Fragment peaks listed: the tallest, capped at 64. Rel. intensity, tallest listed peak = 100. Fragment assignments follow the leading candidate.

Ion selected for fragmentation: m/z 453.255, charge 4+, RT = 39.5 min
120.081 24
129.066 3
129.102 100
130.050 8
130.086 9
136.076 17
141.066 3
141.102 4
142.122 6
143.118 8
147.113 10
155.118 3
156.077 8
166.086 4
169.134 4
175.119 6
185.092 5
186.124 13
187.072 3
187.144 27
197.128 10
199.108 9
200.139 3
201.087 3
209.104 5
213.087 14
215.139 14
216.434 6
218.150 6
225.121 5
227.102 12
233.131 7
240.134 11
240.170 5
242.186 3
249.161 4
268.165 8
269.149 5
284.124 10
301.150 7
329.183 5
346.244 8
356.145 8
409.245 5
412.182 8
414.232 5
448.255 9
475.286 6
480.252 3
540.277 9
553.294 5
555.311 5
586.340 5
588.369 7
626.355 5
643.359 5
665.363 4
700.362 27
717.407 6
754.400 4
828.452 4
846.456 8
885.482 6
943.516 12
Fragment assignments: 147.11 y1, 218.15 y2, 346.24 y3, 475.29 y4, 588.37 y5, 717.41 y6, 846.46 y7, 943.52 y8, 215.14 b2, 129.10 y1-H2O, 130.09 y1-NH3, 200.14 y2-H2O, 828.45 y7-H2O, 197.13 b2-H2O, 187.14 a2, 284.12 PDA internal, 329.18 EKA internal, 356.15 PEE internal, 412.18 PDAQ internal
Rank 1: ITLKPDAQPEELEKAK
Confidence: 99%
Chemical formula: C80H136N20O27
Monoisotopic mass: 1808.9884 Da
Backbone bonds with an ion: 9 of 15
Protein: Inhibitor I9 domain-containing protein (IFM60648_02395, A0ABQ0ZXH9)

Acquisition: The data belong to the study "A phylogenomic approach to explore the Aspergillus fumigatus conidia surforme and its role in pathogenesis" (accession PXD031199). Trypsin shaving of the conidial surface of four Aspergillus species (A. fumigatus, A. fischeri, A. oerlinghausenensis, A. lentulus) in resting and swollen (4 h germinated) conidia. The aim is to find surface proteins unique to A. fumigatus. Three biological replicates per species. Sample conditions: material: conidial surface peptides (trypsin shaving); medium: potato dextrose agar. Proteins were cut into peptides with trypsin. The spectra were recorded on Q Exactive HF.